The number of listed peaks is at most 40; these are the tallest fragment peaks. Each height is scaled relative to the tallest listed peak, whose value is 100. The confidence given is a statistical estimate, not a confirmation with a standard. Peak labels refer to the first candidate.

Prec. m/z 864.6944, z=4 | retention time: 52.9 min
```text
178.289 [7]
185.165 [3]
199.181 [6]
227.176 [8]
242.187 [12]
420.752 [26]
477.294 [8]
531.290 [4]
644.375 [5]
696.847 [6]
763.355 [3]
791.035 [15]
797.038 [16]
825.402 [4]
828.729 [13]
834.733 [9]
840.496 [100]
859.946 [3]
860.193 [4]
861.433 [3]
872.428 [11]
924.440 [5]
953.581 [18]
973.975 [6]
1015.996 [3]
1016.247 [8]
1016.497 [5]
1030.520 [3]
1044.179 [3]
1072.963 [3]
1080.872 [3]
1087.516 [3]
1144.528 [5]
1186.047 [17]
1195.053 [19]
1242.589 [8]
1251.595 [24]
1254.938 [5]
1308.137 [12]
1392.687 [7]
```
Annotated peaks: 840.496 [y7], 420.752 [y7^2], 1251.595 [b24^2], 1195.053 [b23^2], 953.581 [y8], 1186.047 [b23-18^2], 797.038 [b23^3], 1308.137 [b25^2], 872.428 [b25^3], 834.733 [b24^3], 1242.589 [b24-18^2], 227.176 [b2], 477.294 [y8^2], 199.181 [a2], 644.375 [y5], 1144.528 [b22^2], 860.193 [prec-17^4], 531.290 [y4], 763.355 [b22^3], 859.946 [prec-18^4]
Proposed peptide: ILVC[Carbamidomethyl]GLNPHAGEGGHMGTEEIDTIIPVLNELR selected as M+1 60%
Precursor neutral mass: 3454.748 Da (M+1 peak)

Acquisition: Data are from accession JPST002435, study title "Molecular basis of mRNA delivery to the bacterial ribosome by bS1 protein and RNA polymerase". Source species: Escherichia coli. The sample: fraction: peptide SEC fraction 6. Proteins were proteolysed with trypsin. Fragmentation was carried out by HCD, with Orbitrap Fusion Lumos as the instrument.